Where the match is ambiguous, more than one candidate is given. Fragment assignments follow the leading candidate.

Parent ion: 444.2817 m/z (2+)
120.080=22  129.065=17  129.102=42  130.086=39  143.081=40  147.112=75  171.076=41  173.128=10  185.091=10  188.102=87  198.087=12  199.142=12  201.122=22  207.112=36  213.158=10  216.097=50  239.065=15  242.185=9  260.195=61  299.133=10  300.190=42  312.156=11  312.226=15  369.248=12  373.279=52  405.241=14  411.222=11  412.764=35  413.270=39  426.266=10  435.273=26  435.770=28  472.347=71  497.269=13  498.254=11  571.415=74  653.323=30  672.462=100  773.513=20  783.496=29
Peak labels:
ion	m/z
y1 +K	147.112
y2 +L	260.195
y3 +I	373.279
y4 +V	472.347
y5 +V	571.415
y6 +T	672.462
y7 +T	773.513
b2 +NT	216.097
y1-H2O	129.102
y1-NH3	130.086
y2-H2O	242.185
b2-H2O	198.087
b3-H2O	299.133
b5-H2O	497.269
b5-NH3	498.254
a2	188.102
p-H2O(2+)	435.273
p-NH3(2+)	435.770
int TV-CO	173.128
int VV	199.142
int TV	201.122
int VI	213.158
int TVV	300.190
int VVI	312.226
Candidate sequences:
#1 NTTVVILK (confidence 0.99)
PTMs: none
Monoisotopic mass: 886.5488 Da
Intensity explained: 70%
Bonds covered: 7 of 7
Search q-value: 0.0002
Residues whose order the peaks leave open: none

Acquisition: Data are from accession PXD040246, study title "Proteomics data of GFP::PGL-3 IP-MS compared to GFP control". The analysed material came from Caenorhabditis elegans. The sample: material: embryos; treatment: heat stress (26 °C); extract: GFP-Trap immunoprecipitation. Digestion: trypsin. Recorded with HCD fragmentation (instrument: Orbitrap Exploris 480).